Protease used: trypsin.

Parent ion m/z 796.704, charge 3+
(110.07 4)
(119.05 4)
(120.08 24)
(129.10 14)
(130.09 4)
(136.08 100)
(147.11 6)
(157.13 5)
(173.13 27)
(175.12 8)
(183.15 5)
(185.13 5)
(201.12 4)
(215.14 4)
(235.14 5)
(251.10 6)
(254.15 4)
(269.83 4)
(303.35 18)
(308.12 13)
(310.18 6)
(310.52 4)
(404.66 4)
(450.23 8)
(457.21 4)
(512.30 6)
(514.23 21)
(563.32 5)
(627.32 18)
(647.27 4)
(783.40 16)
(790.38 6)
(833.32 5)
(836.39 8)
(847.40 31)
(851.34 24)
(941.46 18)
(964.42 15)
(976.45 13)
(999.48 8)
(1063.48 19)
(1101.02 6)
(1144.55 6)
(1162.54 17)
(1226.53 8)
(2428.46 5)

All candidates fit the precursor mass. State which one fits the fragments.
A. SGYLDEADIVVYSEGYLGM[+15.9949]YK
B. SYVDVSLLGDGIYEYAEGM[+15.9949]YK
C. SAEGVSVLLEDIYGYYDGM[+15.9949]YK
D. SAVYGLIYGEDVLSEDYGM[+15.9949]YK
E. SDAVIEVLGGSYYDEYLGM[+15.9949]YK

Result: A, SGYLDEADIVVYSEGYLGM[+15.9949]YK.

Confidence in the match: 99%
Ion assignments:
129.10,y1-H2O
130.09,y1-NH3
136.08,immonium Y
147.11,y1
251.10,internal-YS
308.12,b3
310.18,y2
450.23,y4-CH4SO
457.21,y3
514.23,y4
563.32,y5-CH4SO
627.32,y5
647.27,b6-H2O
783.40,y7-CH4SO
790.38,y6
833.32,b8-H2O
847.40,y7
851.34,b8
964.42,b9
976.45,y8
999.48,y9-CH4SO
1063.48,b10
1144.55,b11-H2O
1162.54,b11
1226.53,y10